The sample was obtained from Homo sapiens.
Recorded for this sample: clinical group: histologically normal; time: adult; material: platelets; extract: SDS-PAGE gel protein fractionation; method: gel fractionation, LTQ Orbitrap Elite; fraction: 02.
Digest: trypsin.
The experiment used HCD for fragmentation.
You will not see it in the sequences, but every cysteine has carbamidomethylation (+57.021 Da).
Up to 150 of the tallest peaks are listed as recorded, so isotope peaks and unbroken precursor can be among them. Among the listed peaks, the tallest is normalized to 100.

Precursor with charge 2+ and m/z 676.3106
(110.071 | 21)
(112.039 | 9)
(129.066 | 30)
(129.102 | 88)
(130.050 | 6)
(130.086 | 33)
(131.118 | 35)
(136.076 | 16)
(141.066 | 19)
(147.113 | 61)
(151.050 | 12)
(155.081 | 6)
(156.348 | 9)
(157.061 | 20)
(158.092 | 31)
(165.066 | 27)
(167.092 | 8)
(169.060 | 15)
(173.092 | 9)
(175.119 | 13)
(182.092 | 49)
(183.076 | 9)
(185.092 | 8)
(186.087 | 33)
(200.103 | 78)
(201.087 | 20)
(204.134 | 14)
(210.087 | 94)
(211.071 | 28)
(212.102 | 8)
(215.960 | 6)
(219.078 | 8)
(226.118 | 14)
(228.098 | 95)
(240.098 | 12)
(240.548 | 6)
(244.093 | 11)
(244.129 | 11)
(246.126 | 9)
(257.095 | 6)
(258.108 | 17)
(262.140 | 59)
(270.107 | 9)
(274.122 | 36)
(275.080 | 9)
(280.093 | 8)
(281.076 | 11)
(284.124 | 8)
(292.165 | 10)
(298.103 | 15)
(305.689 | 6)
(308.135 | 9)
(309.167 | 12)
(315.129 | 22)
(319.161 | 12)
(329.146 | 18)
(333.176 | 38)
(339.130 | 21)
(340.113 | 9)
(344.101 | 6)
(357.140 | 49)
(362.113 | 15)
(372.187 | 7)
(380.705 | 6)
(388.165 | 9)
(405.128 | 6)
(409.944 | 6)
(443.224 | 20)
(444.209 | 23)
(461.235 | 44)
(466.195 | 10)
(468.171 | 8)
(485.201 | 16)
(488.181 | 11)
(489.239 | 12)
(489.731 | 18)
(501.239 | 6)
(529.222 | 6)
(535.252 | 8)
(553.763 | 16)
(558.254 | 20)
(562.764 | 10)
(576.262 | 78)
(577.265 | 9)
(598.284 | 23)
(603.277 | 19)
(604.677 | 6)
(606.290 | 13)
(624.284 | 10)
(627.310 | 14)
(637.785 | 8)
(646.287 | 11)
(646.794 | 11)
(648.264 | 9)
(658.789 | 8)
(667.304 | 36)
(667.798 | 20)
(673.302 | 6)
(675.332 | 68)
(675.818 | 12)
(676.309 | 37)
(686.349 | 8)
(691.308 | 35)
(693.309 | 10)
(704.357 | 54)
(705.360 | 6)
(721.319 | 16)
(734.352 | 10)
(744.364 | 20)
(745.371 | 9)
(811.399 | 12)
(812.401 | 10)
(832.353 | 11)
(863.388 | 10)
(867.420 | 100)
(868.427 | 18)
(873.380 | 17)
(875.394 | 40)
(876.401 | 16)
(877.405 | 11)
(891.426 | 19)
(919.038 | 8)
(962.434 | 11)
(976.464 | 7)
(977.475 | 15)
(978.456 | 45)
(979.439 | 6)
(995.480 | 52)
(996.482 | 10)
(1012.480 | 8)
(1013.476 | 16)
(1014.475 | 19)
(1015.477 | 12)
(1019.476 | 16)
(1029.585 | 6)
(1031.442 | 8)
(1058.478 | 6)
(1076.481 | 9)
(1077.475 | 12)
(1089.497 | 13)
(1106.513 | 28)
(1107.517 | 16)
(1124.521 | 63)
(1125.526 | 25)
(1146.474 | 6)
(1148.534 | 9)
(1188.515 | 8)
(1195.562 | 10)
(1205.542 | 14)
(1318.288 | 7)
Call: (ac)-NAEQYKDQADK - 99%
Modified residues: acetylation on the N-terminus
Calculated mass: 1350.6052 Da
Precursor mass error: +1.1 ppm
Share of listed intensity explained: 58%
Bond coverage: 10 of 10
Measured neutral mass: 1350.607 Da
Order not shown by the fragments: none
Identified fragments:
a1	129.066
y1-H2O	129.102
y1-NH3	130.086
Y immonium	136.076
y1	147.113
b1	157.061
internal AE-CO	173.092
internal AE-H2O	183.076
a2	200.103
internal AE	201.087
b2-H2O	210.087
b2-NH3	211.071
b2	228.098
internal EQ-H2O	240.098
internal DQ	244.093
y2-H2O	244.129
internal EQ	258.108
y2	262.140
internal YK	292.165
internal DQA	315.129
a3	329.146
y3	333.176
b3-H2O	339.130
b3-NH3	340.113
b3	357.140
internal KDQ	372.187
y4-H2O	443.224
y4-NH3	444.209
y4	461.235
b4-NH3	468.171
b4	485.201
y8-H2O++	489.239
y8-NH3++	489.731
internal QYKD	535.252
y9-H2O++	553.763
y5-H2O	558.254
y9++	562.764
y5	576.262
y5 13C	577.265
y10++	598.284
b5	648.264
prec-H2O++	667.304
prec++	676.309
y6-H2O	686.349
y6	704.357
y6 13C	705.360
y7	867.420
y7 13C	868.427
b7-H2O	873.380
y8-H2O	977.475
y8-NH3	978.456
y8	995.480
y8 13C	996.482
y9-H2O	1106.513
y9-H2O 13C	1107.517
y9	1124.521
y9 13C	1125.526
y10	1195.562